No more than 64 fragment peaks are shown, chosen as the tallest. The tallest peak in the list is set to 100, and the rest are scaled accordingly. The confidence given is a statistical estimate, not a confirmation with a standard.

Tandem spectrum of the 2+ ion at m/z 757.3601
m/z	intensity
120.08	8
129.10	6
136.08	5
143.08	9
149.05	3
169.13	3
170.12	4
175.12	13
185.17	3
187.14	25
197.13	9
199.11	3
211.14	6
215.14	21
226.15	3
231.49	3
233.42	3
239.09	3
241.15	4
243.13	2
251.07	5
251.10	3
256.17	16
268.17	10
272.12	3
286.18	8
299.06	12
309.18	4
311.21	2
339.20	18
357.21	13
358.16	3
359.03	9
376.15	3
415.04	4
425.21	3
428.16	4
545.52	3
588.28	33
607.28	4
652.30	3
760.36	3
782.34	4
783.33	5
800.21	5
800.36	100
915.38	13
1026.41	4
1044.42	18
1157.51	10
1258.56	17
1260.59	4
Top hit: AAITLEDPDYSYR (99%)
Modifications: none; Error: -2.6 ppm; Share of listed intensity explained: 76%; Protein: N-acetyltransferase domain-containing protein (GCM10007049_15550, A0A918PUB8); Position in protein: 188-200; Taxon: Echinicola pacifica; Order taken from the database: P8-D9, S11-Y12
Assignments:
y6: 800.36
y4: 588.28
internal-IT-CO: 187.14
internal-IT: 215.14
b4-H2O: 339.20
y8: 1044.42
y10: 1258.56
b3: 256.17
y1: 175.12
y7: 915.38
b4: 357.21
internal-AIT-H2O: 268.17
y9: 1157.51
internal-IT-H2O: 197.13
b2: 143.08
internal-AIT: 286.18
y6-NH3: 783.33
immonium Y: 136.08
y8-H2O: 1026.41
y6-H2O: 782.34
internal-PDY: 376.15
internal-LED: 358.16
y3: 425.21
internal-YS: 251.10
internal-LE: 243.13

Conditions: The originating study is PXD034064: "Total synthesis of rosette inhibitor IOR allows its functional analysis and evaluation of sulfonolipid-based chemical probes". Peptides were produced with trypsin as the protease.